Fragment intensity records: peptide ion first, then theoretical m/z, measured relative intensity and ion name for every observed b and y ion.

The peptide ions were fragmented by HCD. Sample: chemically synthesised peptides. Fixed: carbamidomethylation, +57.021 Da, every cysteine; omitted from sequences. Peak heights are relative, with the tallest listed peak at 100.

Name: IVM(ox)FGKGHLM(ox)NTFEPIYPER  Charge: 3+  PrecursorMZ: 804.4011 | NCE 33
175.119[35] y1
213.160[31] b2
360.195[19] b3
387.711[11] y6^2
401.214[27] y3
564.278[28] y4
564.285[28] b5
774.414[100] y6
886.460[12] b8
903.457[25] y7
952.970[13] y16^2
1026.504[23] y17^2
1050.526[30] y8
1151.573[13] y9
1265.616[10] y10

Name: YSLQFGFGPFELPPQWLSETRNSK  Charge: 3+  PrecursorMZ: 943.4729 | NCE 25
251.103[15] b2
492.245[21] b4
560.791[8] y9^2
639.314[16] b5
721.873[80] y12^2
778.415[11] y13^2
821.411[13] y7
842.936[12] y14^2
843.404[18] b7
916.471[10] y15^2
934.495[25] y8
964.997[36] y16^2
993.508[100] y17^2
1067.042[22] y18^2
1095.553[99] y19^2
1120.575[9] y9
1169.087[74] y20^2
1233.116[16] y21^2
1345.686[12] y11
1442.739[23] y12

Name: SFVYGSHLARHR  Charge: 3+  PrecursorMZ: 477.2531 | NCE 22
175.119[1] y1
235.108[25] b2
270.162[1] y4^2
312.178[1] y2
326.704[1] y5^2
334.176[8] b3
395.233[1] y6^2
438.749[2] y7^2
467.260[22] y8^2
497.239[1] b4
548.792[75] y9^2
554.261[1] b5
598.326[100] y10^2
628.320[1] b11^2
671.860[2] y11^2

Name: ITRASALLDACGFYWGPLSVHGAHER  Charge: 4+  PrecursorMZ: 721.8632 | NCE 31
175.119[18] y1
186.124[2] b3^2
215.139[13] b2
304.162[6] y2
353.673[8] y6^2
357.219[6] b7^2
413.761[9] b8^2
441.220[8] y3
446.723[8] y8^2
449.230[3] y12^3
471.274[30] b9^2
503.265[3] y9^2
506.793[10] b10^2
512.258[6] y4
529.309[4] b5
551.791[36] y10^2
569.279[30] y5
580.302[100] y11^2
600.346[27] b6
615.319[3] b12^2
624.958[3] y16^3
673.342[84] y12^2
706.338[36] y6
713.430[65] b7
754.873[49] y13^2
805.406[13] y7
826.515[18] b8
828.408[13] y14^2
856.918[39] y15^2
892.438[18] y8
924.454[4] y25^3
936.934[13] y16^2
941.541[33] b9
972.452[6] y17^2
1012.579[22] b10
1029.966[6] y18^2
1102.575[14] y10
1159.597[25] y11
1172.609[4] b11
1229.631[9] b12
1345.676[5] y12
1376.699[6] b13

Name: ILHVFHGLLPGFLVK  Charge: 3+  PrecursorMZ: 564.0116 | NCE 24
147.113[3] y1
227.175[7] b2
246.181[2] y2
282.181[1] y5^2
330.708[8] y6^2
359.265[1] y3
364.234[3] b3
374.219[4] b6^2
387.250[2] y7^2
402.729[12] b7^2
459.271[19] b8^2
463.303[2] b4
515.813[15] b9^2
540.832[2] y10^2
563.355[2] y5
564.340[100] b10^2
592.851[1] b11^2
614.366[2] y11^2
660.408[27] y6
663.900[5] y12^2
666.385[3] b12^2
722.927[1] b13^2
732.430[27] y13^2
747.430[1] b6
772.461[1] b14^2
773.492[6] y7
788.972[4] y14^2
804.452[3] b7
886.576[1] y8
917.536[4] b8
943.598[5] y9
1030.620[3] b9
1227.725[1] y11